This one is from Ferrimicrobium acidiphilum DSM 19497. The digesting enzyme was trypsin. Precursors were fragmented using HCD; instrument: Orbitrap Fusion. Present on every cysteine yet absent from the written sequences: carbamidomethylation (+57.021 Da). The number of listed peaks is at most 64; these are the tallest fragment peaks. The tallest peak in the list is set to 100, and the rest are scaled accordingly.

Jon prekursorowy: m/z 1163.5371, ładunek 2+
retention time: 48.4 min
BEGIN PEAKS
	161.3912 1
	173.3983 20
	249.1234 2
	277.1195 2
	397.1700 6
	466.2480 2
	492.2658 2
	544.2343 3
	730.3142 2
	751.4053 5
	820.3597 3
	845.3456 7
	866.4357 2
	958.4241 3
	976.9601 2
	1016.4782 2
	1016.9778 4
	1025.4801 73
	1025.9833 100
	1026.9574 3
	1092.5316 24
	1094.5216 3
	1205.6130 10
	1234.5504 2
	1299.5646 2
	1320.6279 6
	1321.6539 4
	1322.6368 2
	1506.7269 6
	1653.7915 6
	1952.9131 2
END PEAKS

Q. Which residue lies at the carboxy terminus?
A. It is arginine (R).

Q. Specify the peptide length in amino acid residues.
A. Peptide length = 19 residues.

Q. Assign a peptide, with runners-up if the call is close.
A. FEPPSDFWDLPEDFISTQR
Chance of being right: 0.99

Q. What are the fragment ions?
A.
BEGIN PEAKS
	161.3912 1 none
	173.3983 20 none
	249.1234 2 a2
	277.1195 2 b2
	397.1700 6 internal PPSD
	466.2480 2 none
	492.2658 2 none
	544.2343 3 none
	730.3142 2 none
	751.4053 5 y6
	820.3597 3 b7
	845.3456 7 none
	866.4357 2 y7
	958.4241 3 none
	976.9601 2 y16++
	1016.4782 2 y17-H2O++
	1016.9778 4 y17-NH3++
	1025.4801 73 y17++
	1025.9833 100 y17++ M+1
	1026.9574 3 none
	1092.5316 24 y9
	1094.5216 3 none
	1205.6130 10 y10
	1234.5504 2 b10
	1299.5646 2 none
	1320.6279 6 y11
	1321.6539 4 none
	1322.6368 2 none
	1506.7269 6 y12
	1653.7915 6 y13
	1952.9131 2 y16
END PEAKS

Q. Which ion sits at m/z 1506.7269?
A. At m/z 1506.7269: y12, corresponding to the last 12 residues (WDLPEDFISTQR), charge 1+.

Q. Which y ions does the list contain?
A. y6, y7, y9, y10, y11, y12, y13, y16 and y17.

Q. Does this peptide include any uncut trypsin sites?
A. Missed cleavages: none.